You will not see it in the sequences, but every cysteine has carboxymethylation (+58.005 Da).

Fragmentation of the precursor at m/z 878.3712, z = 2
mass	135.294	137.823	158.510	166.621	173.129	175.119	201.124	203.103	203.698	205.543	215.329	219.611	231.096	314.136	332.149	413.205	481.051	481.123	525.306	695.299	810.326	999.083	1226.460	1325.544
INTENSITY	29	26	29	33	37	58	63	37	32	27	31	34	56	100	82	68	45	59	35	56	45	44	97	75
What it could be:
  TETVVDDWDEEFDR (confident, 99%)
Theoretical neutral mass: 1754.7271 Da
Precursor mass error: +0.4 ppm
Matched intensity: 58%
Backbone bonds with an ion: 6 of 13
Taxon: Homo sapiens
Observed mass: 1754.728 Da
Explained peaks:
| m/z | ion |
|---|---|
| 314.136 | b3-H2O |
| 1226.460 | y9 |
| 332.149 | b3 |
| 413.205 | b4-H2O |
| 201.124 | int(TV) |
| 175.119 | y1 |
| 695.299 | y5 |
| 231.096 | b2 |
| 810.326 | y6 |
| 173.129 | int(TV-CO) |
| 203.103 | a2 |

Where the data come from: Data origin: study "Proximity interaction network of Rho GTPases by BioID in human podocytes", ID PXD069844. Sample origin: Homo sapiens. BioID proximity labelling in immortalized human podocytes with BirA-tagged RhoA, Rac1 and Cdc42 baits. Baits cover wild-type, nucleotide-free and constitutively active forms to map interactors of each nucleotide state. Experimental condition: material: immortalized podocytes, streptavidin pulldown. Peptides were generated by digestion with trypsin. The spectra were recorded on Orbitrap Fusion.